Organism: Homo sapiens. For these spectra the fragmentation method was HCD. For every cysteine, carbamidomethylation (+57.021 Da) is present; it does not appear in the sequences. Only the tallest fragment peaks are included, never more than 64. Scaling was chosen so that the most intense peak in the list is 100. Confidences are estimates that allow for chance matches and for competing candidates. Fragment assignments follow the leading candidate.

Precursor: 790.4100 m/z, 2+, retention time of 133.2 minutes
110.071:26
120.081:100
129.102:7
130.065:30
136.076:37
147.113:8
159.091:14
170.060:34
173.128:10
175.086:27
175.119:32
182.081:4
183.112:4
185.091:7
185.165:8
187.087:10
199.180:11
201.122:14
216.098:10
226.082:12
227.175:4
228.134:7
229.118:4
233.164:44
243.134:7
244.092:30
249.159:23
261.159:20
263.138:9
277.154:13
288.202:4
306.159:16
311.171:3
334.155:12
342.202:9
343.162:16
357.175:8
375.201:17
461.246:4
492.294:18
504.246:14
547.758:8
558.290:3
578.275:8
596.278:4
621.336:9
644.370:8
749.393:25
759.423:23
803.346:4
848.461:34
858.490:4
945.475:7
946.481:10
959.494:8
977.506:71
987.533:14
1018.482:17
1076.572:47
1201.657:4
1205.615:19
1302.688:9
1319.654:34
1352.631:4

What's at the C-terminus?
R, arginine.

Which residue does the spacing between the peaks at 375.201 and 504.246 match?
The gap is 129.045, which matches glutamate (E), residue mass 129.043.

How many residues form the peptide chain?
Residue count: 13.

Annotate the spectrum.
175.119: y1 | 288.202: y2 | 492.294: y4 | 621.336: y5 | 749.393: y6 | 848.461: y7 | 977.506: y8 | 1076.572: y9 | 1205.615: y10 | 1319.654: y11 | 261.159: b2 | 375.201: b3 | 504.246: b4 | 233.164: a2 | 201.122: EV-CO internal | 216.098: NE-CO internal | 226.082: NE-H2O internal | 228.134: LN internal | 229.118: EV internal | 244.092: NE internal | 343.162: NEV internal | 357.175: LNE internal | 120.081: immonium F

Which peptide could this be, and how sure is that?
FLNEVEVQEGFLR
Assignment confidence: very high
Other possibilities: -

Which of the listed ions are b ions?
b2, b3 and b4.

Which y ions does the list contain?
y1, y2, y4, y5, y6, y7, y8, y9, y10 and y11.

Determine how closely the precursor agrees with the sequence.
Compared with the calculated m/z (790.4094), the error amounts to +0.8 ppm.